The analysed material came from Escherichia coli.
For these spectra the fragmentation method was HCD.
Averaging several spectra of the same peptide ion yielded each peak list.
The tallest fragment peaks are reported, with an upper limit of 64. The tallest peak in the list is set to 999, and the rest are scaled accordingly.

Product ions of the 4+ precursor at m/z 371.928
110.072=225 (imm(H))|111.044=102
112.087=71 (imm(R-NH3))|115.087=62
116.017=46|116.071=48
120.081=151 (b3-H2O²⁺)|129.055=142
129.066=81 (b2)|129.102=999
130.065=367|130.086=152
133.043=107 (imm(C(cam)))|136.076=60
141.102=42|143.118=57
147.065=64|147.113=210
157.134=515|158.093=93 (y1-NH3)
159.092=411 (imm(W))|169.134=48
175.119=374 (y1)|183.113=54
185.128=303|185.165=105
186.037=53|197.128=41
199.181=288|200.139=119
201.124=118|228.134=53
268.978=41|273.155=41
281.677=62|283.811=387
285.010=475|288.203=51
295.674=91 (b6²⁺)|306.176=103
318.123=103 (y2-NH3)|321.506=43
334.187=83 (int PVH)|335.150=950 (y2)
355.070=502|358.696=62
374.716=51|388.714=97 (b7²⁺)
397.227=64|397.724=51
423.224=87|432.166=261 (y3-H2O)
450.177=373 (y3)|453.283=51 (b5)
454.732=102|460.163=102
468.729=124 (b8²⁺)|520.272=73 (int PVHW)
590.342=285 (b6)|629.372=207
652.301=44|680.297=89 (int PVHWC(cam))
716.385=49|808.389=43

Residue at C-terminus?
Arginine, i.e. R.

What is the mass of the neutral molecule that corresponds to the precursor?
1483.683 Da = 4 × (m/z − 1.00728).

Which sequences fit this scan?
#1 GAKPVHWC(cam)VDC(cam)R: 0.99

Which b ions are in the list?
b2, b5, b6, b7 and b8.

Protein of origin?
Isoleucine--tRNA ligase (ileS, P00956), residues 181 to 192.

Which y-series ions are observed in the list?
y1, y2 and y3.